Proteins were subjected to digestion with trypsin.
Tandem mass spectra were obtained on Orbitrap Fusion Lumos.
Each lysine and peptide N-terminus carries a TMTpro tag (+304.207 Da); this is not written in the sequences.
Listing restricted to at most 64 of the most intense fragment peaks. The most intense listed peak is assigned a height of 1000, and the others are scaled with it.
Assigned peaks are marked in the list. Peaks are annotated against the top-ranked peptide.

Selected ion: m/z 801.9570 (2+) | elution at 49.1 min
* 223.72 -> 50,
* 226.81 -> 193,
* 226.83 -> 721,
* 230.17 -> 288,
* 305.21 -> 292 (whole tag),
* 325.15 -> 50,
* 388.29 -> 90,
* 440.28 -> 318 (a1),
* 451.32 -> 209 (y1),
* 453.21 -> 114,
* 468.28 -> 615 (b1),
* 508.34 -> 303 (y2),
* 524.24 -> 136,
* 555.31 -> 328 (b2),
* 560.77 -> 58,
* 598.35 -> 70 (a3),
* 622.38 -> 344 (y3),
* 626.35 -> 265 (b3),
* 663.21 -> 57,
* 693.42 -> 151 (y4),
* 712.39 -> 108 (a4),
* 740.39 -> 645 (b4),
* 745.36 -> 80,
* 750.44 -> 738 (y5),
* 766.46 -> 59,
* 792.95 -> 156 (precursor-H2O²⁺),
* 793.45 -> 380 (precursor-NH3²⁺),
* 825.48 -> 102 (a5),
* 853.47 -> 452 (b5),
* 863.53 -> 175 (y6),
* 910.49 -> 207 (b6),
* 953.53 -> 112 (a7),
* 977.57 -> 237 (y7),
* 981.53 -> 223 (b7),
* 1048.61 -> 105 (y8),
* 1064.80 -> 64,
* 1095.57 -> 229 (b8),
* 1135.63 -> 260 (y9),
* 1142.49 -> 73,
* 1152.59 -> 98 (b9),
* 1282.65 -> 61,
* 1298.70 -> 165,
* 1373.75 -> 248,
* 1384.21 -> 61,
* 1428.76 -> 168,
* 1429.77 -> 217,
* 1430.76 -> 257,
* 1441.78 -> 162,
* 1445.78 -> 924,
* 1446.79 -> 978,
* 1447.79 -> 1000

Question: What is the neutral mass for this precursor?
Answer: Using (m/z − 1.00728) × 2, the mass is 1601.899 Da.

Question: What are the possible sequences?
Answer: YSANLGANGK
Conf.: 0.99